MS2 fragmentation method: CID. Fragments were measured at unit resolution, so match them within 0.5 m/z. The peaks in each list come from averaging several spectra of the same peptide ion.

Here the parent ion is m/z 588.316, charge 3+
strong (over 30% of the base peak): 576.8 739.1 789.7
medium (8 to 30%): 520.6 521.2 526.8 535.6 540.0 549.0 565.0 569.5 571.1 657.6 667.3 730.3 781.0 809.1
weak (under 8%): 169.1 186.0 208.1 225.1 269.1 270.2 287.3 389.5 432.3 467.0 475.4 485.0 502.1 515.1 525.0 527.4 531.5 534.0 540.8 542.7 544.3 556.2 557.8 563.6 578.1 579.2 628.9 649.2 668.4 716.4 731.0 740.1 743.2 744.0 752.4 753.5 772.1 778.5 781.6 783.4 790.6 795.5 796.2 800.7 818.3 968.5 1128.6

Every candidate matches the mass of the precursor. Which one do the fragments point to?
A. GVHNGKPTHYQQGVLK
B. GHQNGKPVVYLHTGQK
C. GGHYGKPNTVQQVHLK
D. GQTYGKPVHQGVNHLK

Pick D, GQTYGKPVHQGVNHLK.

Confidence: 0.99
Assigned peaks: b11++ = 576.8, y14++ = 789.7, y13++ = 739.1, y15+++ = 569.5, y12++ = 657.6, y14+++ = 526.8, b15++ = 809.1, y10++ = 565.0, y6 = 667.3, b10-H2O++ or b15+++ = 540.0, b10++ = 549.0, b14++ = 752.4, b9++ = 485.0, b3-H2O = 269.1, y7 = 795.5, y8++ = 467.0, b9 = 968.5, y7-NH3 = 778.5, y11++ = 628.9, y10 = 1128.6, b2 = 186.0, y6 isotope = 668.4